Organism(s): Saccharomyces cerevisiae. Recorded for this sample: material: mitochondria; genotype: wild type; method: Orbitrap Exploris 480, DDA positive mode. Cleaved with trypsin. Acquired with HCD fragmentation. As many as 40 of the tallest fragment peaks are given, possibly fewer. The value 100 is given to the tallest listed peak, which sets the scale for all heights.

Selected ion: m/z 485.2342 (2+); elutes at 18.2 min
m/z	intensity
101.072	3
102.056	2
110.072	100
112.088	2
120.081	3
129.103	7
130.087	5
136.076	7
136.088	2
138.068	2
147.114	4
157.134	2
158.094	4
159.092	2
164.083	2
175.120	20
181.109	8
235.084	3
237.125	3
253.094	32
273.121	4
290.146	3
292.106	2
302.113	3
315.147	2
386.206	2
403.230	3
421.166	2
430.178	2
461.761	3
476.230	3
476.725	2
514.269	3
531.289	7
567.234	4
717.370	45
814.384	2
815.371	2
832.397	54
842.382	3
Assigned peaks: 101.072 [Q immonium], 110.072 [H immonium], 112.088 [R-17 immonium], 158.094 [y1-17], 159.092 [W immonium], 175.120 [y1], 235.084 [b2-18], 253.094 [b2], 273.121 [y2-17], 290.146 [y2], 302.113 [internal DW], 315.147 [internal WQ], 386.206 [y3-17], 403.230 [y3], 421.166 [b3-18], 476.230 [precursor-18^2], 514.269 [y4-17], 531.289 [y4], 567.234 [b4], 717.370 [y5], 814.384 [y6-18], 815.371 [y6-17], 832.397 [y6]
Top hit: HDWQIDR (99%)
Formula: C42H60N14O13
Calculated monoisotopic mass: 968.4464 Da
Bonds covered: 6 of 6
Species: Saccharomyces cerevisiae
Residues the ladder does not order: none